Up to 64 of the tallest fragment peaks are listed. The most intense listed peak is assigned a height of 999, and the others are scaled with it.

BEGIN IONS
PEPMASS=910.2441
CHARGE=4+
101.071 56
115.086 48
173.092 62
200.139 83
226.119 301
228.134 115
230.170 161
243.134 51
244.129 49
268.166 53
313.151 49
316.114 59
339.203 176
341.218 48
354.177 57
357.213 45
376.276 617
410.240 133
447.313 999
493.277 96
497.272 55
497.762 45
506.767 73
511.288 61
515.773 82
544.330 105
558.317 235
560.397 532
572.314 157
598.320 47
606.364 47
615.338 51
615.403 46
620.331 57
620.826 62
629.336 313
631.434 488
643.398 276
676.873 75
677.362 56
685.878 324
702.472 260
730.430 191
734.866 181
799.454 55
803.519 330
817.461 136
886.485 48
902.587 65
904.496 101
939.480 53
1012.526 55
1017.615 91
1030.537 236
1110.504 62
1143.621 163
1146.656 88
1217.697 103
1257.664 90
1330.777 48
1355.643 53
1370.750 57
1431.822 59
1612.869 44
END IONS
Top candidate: [TMT6plex]-LSNVSSSGS[Phospho]INLLESPQLATLAEDVTAALAK[TMT6plex] (prob. 65%); else [TMT6plex]-LSNVSSS[Phospho]GSINLLESPQLATLAEDVTAALAK[TMT6plex] (prob. 30%)
The fragments leave the site open.
Protein: Microtubule-associated protein 2 (Map2, P15146); Precursor neutral mass: 3636.947 Da
Peak identities for the leading candidate:
y1+ 376.276
y2+ 447.313
y3+ 560.397
y4+ 631.434
y5+ 702.472
y6+ 803.519
y7+ 902.587
y8+ 1017.615
y9+ 1146.656
y10+ 1217.697
y11+ 1330.777
y12+ 1431.822
b3+ 544.330
b4+ 643.398
b5+ 730.430
b6+ 817.461
b7+ 904.496
b11+ 1355.643
b6-H2O+ 799.454
b7-H2O+ 886.485
b9-H3PO4+ 1030.537
b9-H2O+ 1110.504
b10-H3PO4+ 1143.621
b11-H3PO4+ 1257.664
b12-H3PO4+ 1370.750
b14-H3PO4+ 1612.869
a4+ 615.403
internal-AT 173.092
internal-IN-CO 200.139
internal-PQ 226.119
internal-IN 228.134
internal-LE 243.134
internal-TAA 244.129
internal-SPQ 313.151
internal-AED 316.114
internal-PQL 339.203
internal-INL 341.218
internal-ATLA 357.213
internal-PQLA 410.240
internal-PQLAT 511.288
imm(Q) 101.071
cleaved tag 230.170

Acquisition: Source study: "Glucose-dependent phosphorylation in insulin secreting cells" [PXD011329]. Derived from Rattus norvegicus. Enzyme: trypsin. Spectrometer: LTQ Orbitrap Elite.